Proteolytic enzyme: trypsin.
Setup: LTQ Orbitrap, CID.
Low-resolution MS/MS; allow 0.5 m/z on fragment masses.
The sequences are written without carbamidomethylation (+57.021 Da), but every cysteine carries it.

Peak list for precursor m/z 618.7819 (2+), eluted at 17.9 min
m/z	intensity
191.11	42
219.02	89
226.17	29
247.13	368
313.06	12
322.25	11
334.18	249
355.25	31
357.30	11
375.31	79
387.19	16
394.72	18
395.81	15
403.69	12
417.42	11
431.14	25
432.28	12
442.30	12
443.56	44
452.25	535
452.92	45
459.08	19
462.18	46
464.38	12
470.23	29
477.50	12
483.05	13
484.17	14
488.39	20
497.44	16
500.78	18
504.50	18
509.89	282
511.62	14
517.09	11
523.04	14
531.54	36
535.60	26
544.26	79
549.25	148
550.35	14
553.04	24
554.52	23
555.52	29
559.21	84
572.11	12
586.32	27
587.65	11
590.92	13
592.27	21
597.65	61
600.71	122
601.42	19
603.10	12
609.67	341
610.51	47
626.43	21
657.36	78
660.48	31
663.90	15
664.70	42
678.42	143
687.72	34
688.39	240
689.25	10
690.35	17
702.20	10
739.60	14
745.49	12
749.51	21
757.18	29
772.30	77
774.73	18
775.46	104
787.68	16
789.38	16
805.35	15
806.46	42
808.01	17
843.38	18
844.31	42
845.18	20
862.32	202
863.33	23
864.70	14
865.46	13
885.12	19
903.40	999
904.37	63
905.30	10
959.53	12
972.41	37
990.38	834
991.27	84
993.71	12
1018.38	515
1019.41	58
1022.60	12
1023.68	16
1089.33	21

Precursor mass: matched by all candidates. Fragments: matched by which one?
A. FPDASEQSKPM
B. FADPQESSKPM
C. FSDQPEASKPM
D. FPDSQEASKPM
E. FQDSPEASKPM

FADPQESSKPM, labeled B.

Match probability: 99%
Assigned peaks: a2 at 191.11 | b2 at 219.02 | y2 at 247.13 | b3 at 334.18 | y3 at 375.31 | b4 at 431.14 | y8(2+) at 452.25 | y4 at 462.18 | y9(2+) at 509.89 | y5 at 549.25 | y5 isotope at 550.35 | b5 at 559.21 | p-H2O(2+) at 609.67 | y6 at 678.42 | b6 at 688.39 | b6 isotope at 689.25 | b7-H2O at 757.18 | b7 at 775.46 | y7 at 806.46 | b8-H2O at 844.31 | b8-H2O isotope at 845.18 | b8 at 862.32 | b8 isotope at 863.33 | y8 at 903.40 | y8 isotope at 904.37 | b9-H2O at 972.41 | b9 at 990.38 | b9 isotope at 991.27 | y9 at 1018.38 | y9 isotope at 1019.41 | y10 at 1089.33